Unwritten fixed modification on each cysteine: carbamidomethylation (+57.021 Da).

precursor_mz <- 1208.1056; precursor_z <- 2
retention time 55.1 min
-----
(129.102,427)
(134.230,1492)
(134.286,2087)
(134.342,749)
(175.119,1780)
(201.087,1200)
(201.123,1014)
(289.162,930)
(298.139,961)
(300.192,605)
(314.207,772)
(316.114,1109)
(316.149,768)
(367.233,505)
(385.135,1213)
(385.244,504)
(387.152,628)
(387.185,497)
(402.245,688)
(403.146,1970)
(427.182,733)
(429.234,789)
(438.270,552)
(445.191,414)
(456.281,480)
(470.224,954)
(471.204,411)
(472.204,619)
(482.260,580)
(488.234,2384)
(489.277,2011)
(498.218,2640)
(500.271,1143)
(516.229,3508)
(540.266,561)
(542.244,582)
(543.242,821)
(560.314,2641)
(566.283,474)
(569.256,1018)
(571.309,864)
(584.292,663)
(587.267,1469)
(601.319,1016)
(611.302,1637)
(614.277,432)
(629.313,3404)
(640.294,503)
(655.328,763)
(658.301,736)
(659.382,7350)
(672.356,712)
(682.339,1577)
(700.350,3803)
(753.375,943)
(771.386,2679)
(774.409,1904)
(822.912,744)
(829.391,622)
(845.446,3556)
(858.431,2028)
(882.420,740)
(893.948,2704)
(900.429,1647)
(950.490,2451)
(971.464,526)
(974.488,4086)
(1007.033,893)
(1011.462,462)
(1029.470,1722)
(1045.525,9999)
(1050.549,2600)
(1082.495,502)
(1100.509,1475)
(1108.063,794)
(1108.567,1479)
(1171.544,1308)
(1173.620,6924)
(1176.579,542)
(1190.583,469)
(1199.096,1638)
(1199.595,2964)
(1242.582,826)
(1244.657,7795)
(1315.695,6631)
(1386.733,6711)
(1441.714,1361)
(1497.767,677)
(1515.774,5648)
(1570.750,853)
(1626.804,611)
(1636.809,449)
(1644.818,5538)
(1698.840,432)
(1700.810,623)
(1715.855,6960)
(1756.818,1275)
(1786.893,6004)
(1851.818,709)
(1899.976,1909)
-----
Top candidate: AEDSLLAAEEAAAKAEADVASLNR (confident)
Formula: C100H167N29O40
Theoretical neutral mass: 2414.1925 Da
Precursor mass error: +1.7 ppm
Explained intensity: 86%
Cleavages seen: 22 of 23
Protein's organism: Homo sapiens
Neutral mass: 2414.197 Da
Residues the ladder does not order: A1-E2
Peak identities: 175.12 = y1+ | 201.09 = b2+ | 201.12 = internal SL | 289.16 = y2+ | 298.14 = internal DSL-H2O | 314.21 = internal SLL | 316.11 = b3+ | 316.15 = internal DSL | 385.14 = b4-H2O+ | 385.24 = internal SLLA | 387.15 = internal AEAD | 402.25 = y3+ | 403.15 = b4+ | 429.23 = internal DSLL | 445.19 = internal EDSL | 488.23 = a5+ | 489.28 = y4+ | 498.22 = b5-H2O+ | 516.23 = b5+ | 560.31 = y5+ | 601.32 = a6+ | 611.30 = b6-H2O+ | 629.31 = b6+ | 659.38 = y6+ | 672.36 = a7+ | 682.34 = b7-H2O+ | 700.35 = b7+ | 753.38 = b8-H2O+ | 771.39 = b8+ | 774.41 = y7+ | 822.91 = y16++ | 845.45 = y8+ | 858.43 = y17++ | 882.42 = b9-H2O+ | 893.95 = y18++ | 900.43 = b9+ | 950.49 = y19++ | 974.49 = y9+ | 1007.03 = y20++ | 1011.46 = b10-H2O+ | 1029.47 = b10+ | 1045.53 = y10+ | 1050.55 = y21++ | 1082.50 = b11-H2O+ | 1100.51 = b11+ | 1108.06 = y22++ | 1108.57 = y22++ isotope | 1171.54 = b12+ | 1173.62 = y11+ | 1199.10 = precursor-H2O++ | 1199.60 = precursor-NH3++ | 1242.58 = b13+ | 1244.66 = y12+ | 1315.70 = y13+ | 1386.73 = y14+ | 1441.71 = b15+ | 1497.77 = y15-H2O+ | 1515.77 = y15+ | 1570.75 = b16+ | 1626.80 = y16-H2O+ | 1644.82 = y16+ | 1698.84 = y17-NH3+ | 1715.86 = y17+ | 1756.82 = b18+ | 1786.89 = y18+ | 1899.98 = y19+

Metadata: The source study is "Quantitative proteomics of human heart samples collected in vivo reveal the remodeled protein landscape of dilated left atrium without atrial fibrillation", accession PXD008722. Organism: Homo sapiens. Recorded for this sample: material: right atrium biopsy; clinical group: mitral valve regurgitation; fraction: 1. Peptides were generated by digestion with trypsin. Note that the data were acquired on Q Exactive with HCD fragmentation.